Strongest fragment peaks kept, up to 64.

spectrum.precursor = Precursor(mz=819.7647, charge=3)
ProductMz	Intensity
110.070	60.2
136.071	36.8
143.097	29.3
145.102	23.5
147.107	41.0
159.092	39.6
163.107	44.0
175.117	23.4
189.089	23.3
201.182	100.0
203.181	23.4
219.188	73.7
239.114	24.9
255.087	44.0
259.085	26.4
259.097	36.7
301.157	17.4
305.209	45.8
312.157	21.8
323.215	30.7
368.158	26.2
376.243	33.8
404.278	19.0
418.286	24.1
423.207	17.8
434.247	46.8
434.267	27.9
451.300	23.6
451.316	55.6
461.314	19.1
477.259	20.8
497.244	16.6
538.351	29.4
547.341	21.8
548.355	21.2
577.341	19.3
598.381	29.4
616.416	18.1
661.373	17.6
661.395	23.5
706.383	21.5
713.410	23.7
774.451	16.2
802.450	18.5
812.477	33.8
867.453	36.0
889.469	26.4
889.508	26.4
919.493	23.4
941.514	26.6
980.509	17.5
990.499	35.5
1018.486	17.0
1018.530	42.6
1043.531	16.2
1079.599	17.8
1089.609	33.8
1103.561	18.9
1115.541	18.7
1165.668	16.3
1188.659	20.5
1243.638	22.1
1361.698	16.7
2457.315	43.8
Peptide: [iTRAQ8plex]-ELNLDEFITHEVDFK[iTRAQ8plex] (90%)
PTMs: an iTRAQ 8-plex tag on the N-terminus and an iTRAQ 8-plex tag on K15
Chemical formula: C98[13C]14H173N25[15N]2O34
Theoretical neutral mass: 2456.3049 Da
Mass error: -13.3 ppm
Cleavages seen: 11 of 14
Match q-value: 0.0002
Precursor neutral mass: 2456.272 Da
What each peak is: y1 (451.316) | y2 (598.381) | y3 (713.410) | y4 (812.477) | y5 (941.514) | b1 (434.247) | b2 (547.341) | b3 (661.373) | b4 (774.451) | b5 (889.508) | b6 (1018.530) | b9-H2O (1361.698) | H immonium (110.070) | tag ion (305.209)

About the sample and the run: Source species: Arachis hypogaea. Proteins were subjected to digestion with trypsin. Acquired on TripleTOF 5600.